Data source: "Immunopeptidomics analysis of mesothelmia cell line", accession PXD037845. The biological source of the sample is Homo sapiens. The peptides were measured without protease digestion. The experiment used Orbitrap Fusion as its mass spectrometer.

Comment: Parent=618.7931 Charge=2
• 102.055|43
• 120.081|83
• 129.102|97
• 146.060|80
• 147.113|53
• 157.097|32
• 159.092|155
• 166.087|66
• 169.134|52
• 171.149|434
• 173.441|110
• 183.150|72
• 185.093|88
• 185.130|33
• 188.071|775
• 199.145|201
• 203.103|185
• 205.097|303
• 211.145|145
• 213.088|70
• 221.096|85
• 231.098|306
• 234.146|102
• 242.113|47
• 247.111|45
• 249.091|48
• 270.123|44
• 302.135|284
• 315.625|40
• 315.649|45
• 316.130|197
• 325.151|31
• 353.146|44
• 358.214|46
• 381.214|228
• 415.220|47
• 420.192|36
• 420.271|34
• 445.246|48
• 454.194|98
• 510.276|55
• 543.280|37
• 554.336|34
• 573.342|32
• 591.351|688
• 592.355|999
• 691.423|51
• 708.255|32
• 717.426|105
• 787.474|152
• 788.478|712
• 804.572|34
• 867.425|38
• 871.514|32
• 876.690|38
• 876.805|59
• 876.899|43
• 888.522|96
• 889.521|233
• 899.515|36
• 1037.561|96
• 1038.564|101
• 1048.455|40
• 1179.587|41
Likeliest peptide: TEALQTGTTEW
Confidence: almost certain
Calculated monoisotopic mass: 1235.5670 Da; Precursor mass error: +3.8 ppm; Bond coverage: 5 of 10; Protein's organism: Homo sapiens; Measured neutral mass: 1235.572 Da; Residues whose order the peaks leave open: T1-E2, T6-E10
Annotation:
• 102.055|43 "immonium E"
• 120.081|83 "?"
• 129.102|97 "?"
• 146.060|80 "?"
• 147.113|53 "?"
• 157.097|32 "?"
• 159.092|155 "immonium W"
• 166.087|66 "?"
• 169.134|52 "?"
• 171.149|434 "?"
• 173.441|110 "?"
• 183.150|72 "?"
• 185.093|88 "?"
• 185.130|33 "?"
• 188.071|775 "?"
• 199.145|201 "?"
• 203.103|185 "a2"
• 205.097|303 "y1"
• 211.145|145 "?"
• 213.088|70 "b2-H2O"
• 221.096|85 "?"
• 231.098|306 "b2"
• 234.146|102 "?"
• 242.113|47 "?"
• 247.111|45 "?"
• 249.091|48 "?"
• 270.123|44 "?"
• 302.135|284 "b3"
• 315.625|40 "?"
• 315.649|45 "?"
• 316.130|197 "y2-H2O"
• 325.151|31 "?"
• 353.146|44 "?"
• 358.214|46 "?"
• 381.214|228 "?"
• 415.220|47 "b4"
• 420.192|36 "?"
• 420.271|34 "?"
• 445.246|48 "?"
• 454.194|98 "?"
• 510.276|55 "?"
• 543.280|37 "b5"
• 554.336|34 "?"
• 573.342|32 "?"
• 591.351|688 "?"
• 592.355|999 "?"
• 691.423|51 "?"
• 708.255|32 "?"
• 717.426|105 "?"
• 787.474|152 "?"
• 788.478|712 "?"
• 804.572|34 "?"
• 867.425|38 "?"
• 871.514|32 "?"
• 876.690|38 "?"
• 876.805|59 "?"
• 876.899|43 "?"
• 888.522|96 "?"
• 889.521|233 "?"
• 899.515|36 "?"
• 1037.561|96 "?"
• 1038.564|101 "?"
• 1048.455|40 "?"
• 1179.587|41 "?"
Probable second peptide in the scan: VVM[Oxidation]TPVPLFSK (2+, m/z 617.35): 147.113 = y1; 199.145 = b2; 234.146 = y2; 381.214 = y3; 591.351 = y5; 787.474 = y7; 888.522 = y8